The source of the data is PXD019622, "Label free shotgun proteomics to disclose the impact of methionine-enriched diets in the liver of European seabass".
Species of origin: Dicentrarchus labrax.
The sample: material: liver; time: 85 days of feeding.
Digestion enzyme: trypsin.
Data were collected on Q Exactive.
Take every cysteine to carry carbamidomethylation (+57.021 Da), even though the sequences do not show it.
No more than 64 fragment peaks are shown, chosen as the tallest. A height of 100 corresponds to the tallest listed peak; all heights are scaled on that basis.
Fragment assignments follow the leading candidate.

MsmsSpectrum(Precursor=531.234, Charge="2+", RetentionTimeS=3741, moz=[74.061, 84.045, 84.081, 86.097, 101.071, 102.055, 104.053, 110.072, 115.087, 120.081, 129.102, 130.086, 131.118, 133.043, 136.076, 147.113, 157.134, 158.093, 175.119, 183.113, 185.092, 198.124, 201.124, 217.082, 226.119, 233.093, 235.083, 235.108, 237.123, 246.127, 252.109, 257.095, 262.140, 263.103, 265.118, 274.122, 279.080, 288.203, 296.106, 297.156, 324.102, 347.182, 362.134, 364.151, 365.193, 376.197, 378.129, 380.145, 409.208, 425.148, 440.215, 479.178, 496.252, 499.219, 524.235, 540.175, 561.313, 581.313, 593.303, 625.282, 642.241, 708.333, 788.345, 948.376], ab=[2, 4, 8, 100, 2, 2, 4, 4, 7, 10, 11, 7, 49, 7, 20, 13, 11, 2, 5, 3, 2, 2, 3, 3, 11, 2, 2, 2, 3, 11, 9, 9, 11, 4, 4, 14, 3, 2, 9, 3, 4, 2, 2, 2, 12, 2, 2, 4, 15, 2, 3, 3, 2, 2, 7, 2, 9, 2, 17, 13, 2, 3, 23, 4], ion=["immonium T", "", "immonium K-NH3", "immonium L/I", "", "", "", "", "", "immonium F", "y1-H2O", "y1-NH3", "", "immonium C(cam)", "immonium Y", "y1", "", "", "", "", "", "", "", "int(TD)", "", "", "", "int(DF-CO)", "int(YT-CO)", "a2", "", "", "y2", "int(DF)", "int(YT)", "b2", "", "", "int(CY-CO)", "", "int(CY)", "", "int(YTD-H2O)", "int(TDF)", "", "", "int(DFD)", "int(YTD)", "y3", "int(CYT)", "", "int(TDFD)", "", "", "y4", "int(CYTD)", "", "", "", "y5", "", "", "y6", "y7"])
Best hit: LCYTDFDK [near certain]
Modifications: only the fixed ones
Elemental formula: C47H68N10O16S
Calculated monoisotopic mass: 1060.4535 Da
Share of listed intensity explained: 62%
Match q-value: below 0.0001
Protein match: glutathione transferase (A0A8C4HZ74)
Taxon: Dicentrarchus labrax
Order not fixed by the main ion series: none